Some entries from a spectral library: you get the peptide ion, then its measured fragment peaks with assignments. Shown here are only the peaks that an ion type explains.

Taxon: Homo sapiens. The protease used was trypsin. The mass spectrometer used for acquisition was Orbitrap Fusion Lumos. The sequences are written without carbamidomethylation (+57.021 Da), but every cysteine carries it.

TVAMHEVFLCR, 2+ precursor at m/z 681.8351
- 120.081;10 "imm(F)"
- 173.128;81 "a2"
- 175.119;21 "y1"
- 201.123;60 "b2"
- 254.150;8 "b3-H2O"
- 267.108;9 "int. HE"
- 269.105;7 "int. MH"
- 272.160;66 "b3"
- 318.123;8 "y2-NH3"
- 335.149;6 "y2"
- 340.142;9 "int. AMH"
- 366.176;6 "int. HEV"
- 398.147;8 "int. MHE"
- 480.740;72 "y7^2"
- 512.264;14 "a5"
- 522.246;7 "b5-H2O"
- 540.261;11 "b5"
- 546.260;22 "y8^2"
- 581.777;42 "y9^2"
- 595.302;33 "y4"
- 631.310;10 "y10^2"
- 669.301;15 "b6"
- 694.369;64 "y5"
- 768.366;7 "b7"
- 823.413;100 "y6"
- 960.471;96 "y7"
- 1091.509;37 "y8"
- 1162.546;69 "y9"
ID confidence: high